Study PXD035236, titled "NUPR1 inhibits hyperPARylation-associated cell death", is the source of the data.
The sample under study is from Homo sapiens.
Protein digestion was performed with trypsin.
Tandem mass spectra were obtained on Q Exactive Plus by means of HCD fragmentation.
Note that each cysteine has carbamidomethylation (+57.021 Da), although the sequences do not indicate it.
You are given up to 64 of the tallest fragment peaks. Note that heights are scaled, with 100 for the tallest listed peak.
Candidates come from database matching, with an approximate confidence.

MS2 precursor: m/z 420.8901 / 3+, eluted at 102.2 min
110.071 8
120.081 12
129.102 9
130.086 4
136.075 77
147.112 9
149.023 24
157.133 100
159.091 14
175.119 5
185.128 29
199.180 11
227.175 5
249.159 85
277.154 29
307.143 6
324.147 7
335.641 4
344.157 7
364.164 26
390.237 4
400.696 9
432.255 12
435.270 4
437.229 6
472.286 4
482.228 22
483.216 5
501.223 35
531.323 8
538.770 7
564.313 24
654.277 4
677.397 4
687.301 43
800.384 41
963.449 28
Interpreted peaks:
147.11 y(1)
307.14 y(2)
364.16 y(3)
501.22 y(4)
687.30 y(5)
344.16 y(5)++
800.38 y(6)
400.70 y(6)++
963.45 y(7)
482.23 y(7)++
538.77 y(8)++
185.13 b(2)
129.10 y(1)-H2O
130.09 y(1)-NH3
483.22 y(4)-H2O
335.64 y(5)-NH3++
157.13 a(2)
199.18 LI-CO internal
227.18 LI internal
249.16 IY-CO internal
277.15 IY internal
324.15 WH internal
390.24 LIY internal
437.23 LWH internal
110.07 imm(H)
136.08 imm(Y)
159.09 imm(W)
Proposed peptide: ALIYLWHGCK - 0.99
Modified residues: only the fixed ones; Mass error: -0.0 ppm; Intensity explained: 86%; Bonds covered: 8 of 9; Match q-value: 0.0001; Taxon: Homo sapiens